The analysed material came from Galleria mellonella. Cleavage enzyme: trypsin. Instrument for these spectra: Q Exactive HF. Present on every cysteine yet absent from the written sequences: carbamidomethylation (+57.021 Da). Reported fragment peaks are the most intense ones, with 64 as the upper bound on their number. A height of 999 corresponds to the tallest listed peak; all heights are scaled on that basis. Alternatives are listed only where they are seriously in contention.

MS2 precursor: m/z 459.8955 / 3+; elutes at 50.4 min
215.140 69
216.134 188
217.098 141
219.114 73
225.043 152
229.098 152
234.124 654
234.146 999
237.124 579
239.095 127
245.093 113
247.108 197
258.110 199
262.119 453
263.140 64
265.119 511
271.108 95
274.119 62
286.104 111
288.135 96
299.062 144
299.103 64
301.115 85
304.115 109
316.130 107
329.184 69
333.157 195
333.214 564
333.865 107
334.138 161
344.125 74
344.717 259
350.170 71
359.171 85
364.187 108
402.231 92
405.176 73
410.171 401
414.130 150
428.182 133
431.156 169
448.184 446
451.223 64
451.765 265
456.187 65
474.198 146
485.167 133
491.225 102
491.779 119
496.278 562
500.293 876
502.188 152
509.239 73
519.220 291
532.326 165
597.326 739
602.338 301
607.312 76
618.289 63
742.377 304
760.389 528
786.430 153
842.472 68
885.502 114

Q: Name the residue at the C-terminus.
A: Lysine, i.e. K.

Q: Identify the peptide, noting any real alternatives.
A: {"NFADAVYTYVSK": 0.99}

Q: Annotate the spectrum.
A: 216.134 is y2-H2O, 219.114 is int FA, 234.124 is a2, 234.146 is y2, 237.124 is int YT-CO, 245.093 is b2-NH3, 247.108 is int YT-H2O, 258.110 is int ADA, 262.119 is b2, 263.140 is int VY, 265.119 is int YT, 316.130 is b3-NH3, 333.157 is b3, 333.214 is y3, 334.138 is int FAD, 350.170 is int YVS, 364.187 is int VYT, 405.176 is int FADA, 410.171 is int YTY-H2O, 428.182 is int YTY, 431.156 is b4-NH3, 448.184 is b4, 451.223 is int TYVS, 491.225 is a5, 496.278 is y4, 519.220 is b5, 597.326 is y5, 618.289 is b6, 742.377 is y6-H2O, 760.389 is y6

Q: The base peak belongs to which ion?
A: m/z 234.146 represents y2, namely the last 2 residues (SK), charge 1+.